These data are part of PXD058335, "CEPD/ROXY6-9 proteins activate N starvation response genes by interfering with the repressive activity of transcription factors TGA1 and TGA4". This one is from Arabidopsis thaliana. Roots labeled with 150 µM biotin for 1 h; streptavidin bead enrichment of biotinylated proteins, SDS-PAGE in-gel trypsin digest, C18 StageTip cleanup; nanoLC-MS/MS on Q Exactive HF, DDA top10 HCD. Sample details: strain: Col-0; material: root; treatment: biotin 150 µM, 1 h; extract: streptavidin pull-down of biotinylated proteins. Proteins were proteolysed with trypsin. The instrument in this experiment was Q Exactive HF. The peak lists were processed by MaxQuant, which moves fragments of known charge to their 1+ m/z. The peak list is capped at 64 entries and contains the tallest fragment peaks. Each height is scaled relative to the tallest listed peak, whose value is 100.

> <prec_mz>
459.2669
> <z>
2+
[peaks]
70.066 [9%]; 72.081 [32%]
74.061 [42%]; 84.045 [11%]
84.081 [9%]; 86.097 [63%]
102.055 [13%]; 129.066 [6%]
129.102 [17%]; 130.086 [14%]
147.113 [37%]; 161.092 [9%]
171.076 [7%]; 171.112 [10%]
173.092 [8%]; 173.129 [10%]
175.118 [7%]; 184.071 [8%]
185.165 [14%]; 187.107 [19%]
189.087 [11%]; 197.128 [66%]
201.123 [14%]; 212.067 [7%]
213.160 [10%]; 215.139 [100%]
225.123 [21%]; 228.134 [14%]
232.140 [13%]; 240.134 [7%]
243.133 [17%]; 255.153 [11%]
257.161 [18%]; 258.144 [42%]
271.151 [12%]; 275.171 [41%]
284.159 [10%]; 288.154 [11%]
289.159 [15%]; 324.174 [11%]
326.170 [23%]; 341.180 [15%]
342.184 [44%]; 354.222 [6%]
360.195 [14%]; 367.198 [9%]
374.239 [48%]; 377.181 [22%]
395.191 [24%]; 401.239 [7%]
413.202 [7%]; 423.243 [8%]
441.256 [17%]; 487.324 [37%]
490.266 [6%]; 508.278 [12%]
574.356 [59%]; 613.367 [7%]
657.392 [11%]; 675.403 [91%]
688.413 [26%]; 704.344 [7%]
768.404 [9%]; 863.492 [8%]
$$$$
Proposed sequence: ELTSLVQK
Match probability: 99%
Not ruled out: none found
Mods: none
Chemical formula: C40H72N10O14
Calculated mass: 916.5229 Da
Error: -4.0 ppm
Intensity explained: 65%
Bonds covered: 6 of 7
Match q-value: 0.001
Measured neutral mass: 916.519 Da
Order not fixed by the main ion series: E1-L2
Fragment annotation:
y1 +K	147.11
y2 +Q	275.17
y3 +V	374.24
y4 +L	487.32
y5 +S	574.36
y6 +T	675.40
b2 +EL	243.13
y1-18	129.10
y1-17	130.09
y2-18	257.16
y2-17	258.14
y6-18	657.39
b2-18	225.12
b3-18	326.17
b4-18	413.20
a1	102.06
a2	215.14
internal TS-28	161.09
internal TS-18	171.08
internal SL-28	173.13
internal LV-28	185.17
internal TS	189.09
internal SL	201.12
internal LV	213.16
internal VQ	228.13
internal TSLV	401.24
immonium V	72.08
immonium T	74.06
immonium E-18	84.05
immonium K-17	84.08
immonium L/I	86.10